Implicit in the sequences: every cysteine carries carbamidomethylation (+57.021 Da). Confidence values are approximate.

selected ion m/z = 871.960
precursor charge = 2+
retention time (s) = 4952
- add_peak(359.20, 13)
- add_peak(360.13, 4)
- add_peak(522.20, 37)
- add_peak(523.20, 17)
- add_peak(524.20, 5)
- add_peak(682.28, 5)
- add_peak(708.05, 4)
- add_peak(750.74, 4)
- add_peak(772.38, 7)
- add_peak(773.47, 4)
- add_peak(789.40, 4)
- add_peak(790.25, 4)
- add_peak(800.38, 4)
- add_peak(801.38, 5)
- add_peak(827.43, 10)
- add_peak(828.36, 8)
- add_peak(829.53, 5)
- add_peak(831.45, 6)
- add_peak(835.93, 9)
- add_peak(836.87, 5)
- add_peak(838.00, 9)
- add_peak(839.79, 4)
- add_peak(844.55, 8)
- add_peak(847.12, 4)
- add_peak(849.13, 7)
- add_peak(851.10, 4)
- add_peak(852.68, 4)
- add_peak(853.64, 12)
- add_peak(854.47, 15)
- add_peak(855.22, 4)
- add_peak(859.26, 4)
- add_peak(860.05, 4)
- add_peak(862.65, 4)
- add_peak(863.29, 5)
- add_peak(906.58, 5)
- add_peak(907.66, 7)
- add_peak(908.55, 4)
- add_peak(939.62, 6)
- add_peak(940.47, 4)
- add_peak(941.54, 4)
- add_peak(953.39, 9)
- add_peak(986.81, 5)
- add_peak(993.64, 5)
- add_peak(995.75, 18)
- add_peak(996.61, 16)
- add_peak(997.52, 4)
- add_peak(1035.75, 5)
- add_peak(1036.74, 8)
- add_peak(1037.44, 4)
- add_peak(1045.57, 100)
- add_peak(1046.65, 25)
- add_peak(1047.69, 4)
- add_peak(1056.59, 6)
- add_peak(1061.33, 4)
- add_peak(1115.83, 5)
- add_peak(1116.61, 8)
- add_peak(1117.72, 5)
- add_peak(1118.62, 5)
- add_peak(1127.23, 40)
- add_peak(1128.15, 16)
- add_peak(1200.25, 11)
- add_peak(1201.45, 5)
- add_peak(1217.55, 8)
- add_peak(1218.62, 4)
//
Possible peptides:
  EIVLATYN[+0.9840]GVVNFFR	very low, 30%
Observed mass: 1741.905 Da
Labelled peaks:
682.28: y5
953.39: y8
1116.61: y9
1217.55: y10
790.25: b7
772.38: b7-18
773.47: b7-18 13C
1117.72: y9 13C
1218.62: y10 13C

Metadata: Digested with trypsin. Acquired with CID fragmentation. Low-resolution MS/MS; allow 0.5 m/z on fragment masses.